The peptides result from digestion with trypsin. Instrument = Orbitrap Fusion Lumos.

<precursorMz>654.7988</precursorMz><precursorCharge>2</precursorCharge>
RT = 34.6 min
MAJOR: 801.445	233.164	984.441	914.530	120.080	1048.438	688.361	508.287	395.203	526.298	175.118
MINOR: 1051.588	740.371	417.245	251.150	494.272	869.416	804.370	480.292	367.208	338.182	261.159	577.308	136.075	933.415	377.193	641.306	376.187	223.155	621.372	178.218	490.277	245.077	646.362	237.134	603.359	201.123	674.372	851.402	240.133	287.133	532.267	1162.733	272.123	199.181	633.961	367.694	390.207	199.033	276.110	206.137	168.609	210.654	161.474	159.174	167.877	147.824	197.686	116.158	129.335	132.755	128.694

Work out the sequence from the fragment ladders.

The precursor is at m/z 654.7988, its charge is 2+, and its neutral mass is 1307.583 Da.

y ions read from the C-terminal end; the starting point is water plus a proton (19.018):
y1 175.118: +156.100 = R
y2 338.182: +163.064 = Y
y ion 494.272: +156.090 = a gap, perhaps R, or G + V
y ion 641.306: +147.034 = M(+15.99)
y ion 804.370: +163.064 = Y
y ion 933.415: +129.045 = E
y ion 1048.438: +115.023 = D
Subtracting the last y ion from MH+: 260.15 = a gap, perhaps F + L/I

Here is the b series, read from the N-terminus and starting from a proton (1.007):
b2 261.159: +260.152 = a gap, perhaps F + L/I
b3 376.187: +115.028 = D

So far the sequence reads (260.152 Da)DEYM[Oxidation](156.090 Da)YR, with masses in place of the unread parts.

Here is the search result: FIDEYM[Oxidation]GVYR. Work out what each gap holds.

260.152: FI, 260.152 by calculation
156.090: GV, 156.090 by calculation
Calculated mass 1307.586 Da; observed 1307.583 Da.

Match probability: 98%
Fragment annotation: 175.118: y1, 338.182: y2, 494.272: y4, 641.306: y5, 804.370: y6, 933.415: y7, 1048.438: y8, 261.159: b2, 376.187: b3, 577.308: y5-CH4SO, 740.371: y6-CH4SO, 869.416: y7-CH4SO, 984.441: y8-CH4SO, 233.164: a2, 120.080: immonium F, 136.075: immonium Y